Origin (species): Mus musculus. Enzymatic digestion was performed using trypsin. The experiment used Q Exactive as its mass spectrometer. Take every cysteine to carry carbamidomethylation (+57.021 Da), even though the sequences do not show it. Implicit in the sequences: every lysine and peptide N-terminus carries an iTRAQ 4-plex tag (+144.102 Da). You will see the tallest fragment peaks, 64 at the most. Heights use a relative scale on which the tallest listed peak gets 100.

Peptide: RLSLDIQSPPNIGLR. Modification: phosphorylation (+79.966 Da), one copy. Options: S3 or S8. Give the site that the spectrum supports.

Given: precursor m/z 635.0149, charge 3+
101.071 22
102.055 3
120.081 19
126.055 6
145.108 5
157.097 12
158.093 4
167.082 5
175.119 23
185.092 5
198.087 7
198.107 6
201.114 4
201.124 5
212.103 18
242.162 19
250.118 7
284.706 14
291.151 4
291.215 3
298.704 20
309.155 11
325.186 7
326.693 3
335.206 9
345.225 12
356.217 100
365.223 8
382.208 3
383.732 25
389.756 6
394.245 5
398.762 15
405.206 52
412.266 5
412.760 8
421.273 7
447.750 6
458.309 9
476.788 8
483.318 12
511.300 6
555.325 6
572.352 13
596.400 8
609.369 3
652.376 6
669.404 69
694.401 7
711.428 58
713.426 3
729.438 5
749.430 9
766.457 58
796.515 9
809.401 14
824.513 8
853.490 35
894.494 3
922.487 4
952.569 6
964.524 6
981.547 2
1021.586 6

S3 carries the modification: RLS[Phospho]LDIQSPPNIGLR. Compatible with b5++ at 405.206, b5 at 809.401 and y8 at 853.490: S3. Not compatible: S8.

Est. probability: 99%
Fragment annotation:
m/z 175.12: y1
m/z 345.23: y3
m/z 458.31: y4
m/z 572.35: y5
m/z 669.40: y6
m/z 335.21: y6++
m/z 766.46: y7
m/z 383.73: y7++
m/z 853.49: y8
m/z 981.55: y9
m/z 291.15: b3++
m/z 809.40: b5
m/z 405.21: b5++
m/z 922.49: b6
m/z 158.09: y1-NH3
m/z 555.33: y5-NH3
m/z 652.38: y6-NH3
m/z 326.69: y6-NH3++
m/z 749.43: y7-NH3
m/z 964.52: y9-NH3
m/z 483.32: b3-H3PO4
m/z 242.16: b3-H3PO4++
m/z 596.40: b4-H3PO4
m/z 298.70: b4-H3PO4++
m/z 711.43: b5-H3PO4
m/z 356.22: b5-H3PO4++
m/z 824.51: b6-H3PO4
m/z 412.76: b6-H3PO4++
m/z 952.57: b7-H3PO4
m/z 476.79: b7-H3PO4++
m/z 894.49: a6
m/z 157.10: int. SP-CO
m/z 167.08: int. SP-H2O
m/z 185.09: int. SP
m/z 212.10: int. PN
m/z 309.16: int. PPN
m/z 325.19: int. PNI
m/z 382.21: int. PNIG
m/z 101.07: immonium Q
m/z 145.11: tag ion